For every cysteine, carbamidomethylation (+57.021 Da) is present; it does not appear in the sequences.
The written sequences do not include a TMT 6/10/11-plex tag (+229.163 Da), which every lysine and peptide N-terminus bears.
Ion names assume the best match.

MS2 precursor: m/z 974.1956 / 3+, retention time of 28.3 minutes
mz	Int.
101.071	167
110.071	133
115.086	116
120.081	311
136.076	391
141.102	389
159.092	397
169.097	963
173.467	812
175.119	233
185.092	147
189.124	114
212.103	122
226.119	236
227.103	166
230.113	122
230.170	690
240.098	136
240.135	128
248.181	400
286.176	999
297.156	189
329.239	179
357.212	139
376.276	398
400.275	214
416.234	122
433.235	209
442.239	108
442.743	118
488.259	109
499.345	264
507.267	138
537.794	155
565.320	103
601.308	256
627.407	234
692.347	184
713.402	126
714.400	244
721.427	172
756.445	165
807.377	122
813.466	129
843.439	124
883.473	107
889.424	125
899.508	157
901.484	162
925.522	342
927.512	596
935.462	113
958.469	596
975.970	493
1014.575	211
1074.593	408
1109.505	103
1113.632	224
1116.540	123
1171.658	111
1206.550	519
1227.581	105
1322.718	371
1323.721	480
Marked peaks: 175.119: y1 | 488.259: y4 | 925.522: y8 | 1322.718: y12 | 416.234: b2 | 713.402: b5 | 901.484: b7 | 1014.575: b8 | 1113.632: b9 | 883.473: b7-H2O | 101.071: Imm-Q | 230.170: whole tag | 1323.721: y12 iso1
Match: DAPLSSTLVGATQQPAQTPQVIQNAR (good)
Mods: only the fixed ones
Chemical formula: C122[13C]4H211N36[15N]O42
Calculated mass: 2919.5617 Da
Precursor error: +1.1 ppm
Intensity explained: 20%
Bonds covered: 9 of 25
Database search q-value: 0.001
Source protein: Putative rab guanyl-nucleotide exchange factor (CTHT_0000130, G0RXR6)
Residues: 986-1011
Observed mass: 2919.565 Da

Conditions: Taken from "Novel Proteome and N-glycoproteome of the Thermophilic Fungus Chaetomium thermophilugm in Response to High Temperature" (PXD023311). The sample under study is from Thermochaetoides thermophila. Conditions of this sample: strain: CGMCC 3.17990; material: mycelium; medium: CCM medium; time: 3 days growth; temperature: 30, 50 and 55 °C mixed in one TMT set; fraction: 2. Proteolytic enzyme: trypsin. MS/MS on Q Exactive Plus, fragmentation by HCD.